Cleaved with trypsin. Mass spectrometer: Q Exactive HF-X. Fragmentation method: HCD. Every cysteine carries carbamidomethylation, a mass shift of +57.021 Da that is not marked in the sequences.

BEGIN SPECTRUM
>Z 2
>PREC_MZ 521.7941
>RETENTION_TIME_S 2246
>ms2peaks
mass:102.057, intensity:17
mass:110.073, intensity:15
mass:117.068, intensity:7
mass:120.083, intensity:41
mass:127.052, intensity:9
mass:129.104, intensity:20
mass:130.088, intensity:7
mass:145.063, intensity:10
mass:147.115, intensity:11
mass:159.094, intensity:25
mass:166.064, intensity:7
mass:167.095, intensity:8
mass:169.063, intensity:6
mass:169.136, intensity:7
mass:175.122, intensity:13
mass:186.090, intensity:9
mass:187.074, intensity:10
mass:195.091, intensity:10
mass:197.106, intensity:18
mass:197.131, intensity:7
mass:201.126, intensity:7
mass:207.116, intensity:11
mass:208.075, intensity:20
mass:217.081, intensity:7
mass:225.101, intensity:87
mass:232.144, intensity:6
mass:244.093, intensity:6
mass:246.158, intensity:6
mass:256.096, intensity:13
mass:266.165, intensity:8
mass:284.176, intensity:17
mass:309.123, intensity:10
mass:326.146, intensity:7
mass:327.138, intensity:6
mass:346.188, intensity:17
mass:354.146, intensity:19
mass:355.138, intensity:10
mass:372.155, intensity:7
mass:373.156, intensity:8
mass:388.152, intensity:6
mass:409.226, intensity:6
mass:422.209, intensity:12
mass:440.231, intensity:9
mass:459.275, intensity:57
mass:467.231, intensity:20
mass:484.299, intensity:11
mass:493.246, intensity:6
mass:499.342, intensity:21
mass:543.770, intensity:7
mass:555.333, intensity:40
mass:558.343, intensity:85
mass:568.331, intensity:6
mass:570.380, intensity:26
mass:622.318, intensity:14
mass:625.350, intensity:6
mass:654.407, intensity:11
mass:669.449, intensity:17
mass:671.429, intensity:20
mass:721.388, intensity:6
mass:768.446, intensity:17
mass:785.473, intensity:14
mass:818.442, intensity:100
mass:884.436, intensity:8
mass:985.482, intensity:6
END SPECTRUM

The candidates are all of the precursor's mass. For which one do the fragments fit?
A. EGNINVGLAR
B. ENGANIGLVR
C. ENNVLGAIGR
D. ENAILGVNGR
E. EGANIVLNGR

E fits best.

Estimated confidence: 0.99
Annotated peaks:
558.343	y5
459.275	y4
467.231	b5-H2O
671.429	y6
354.146	b4-H2O
102.057	a1
768.446	y7-NH3
346.188	y3
785.473	y7
175.122	y1
654.407	y6-NH3
187.074	b2
372.155	b4
232.144	y2
169.063	b2-H2O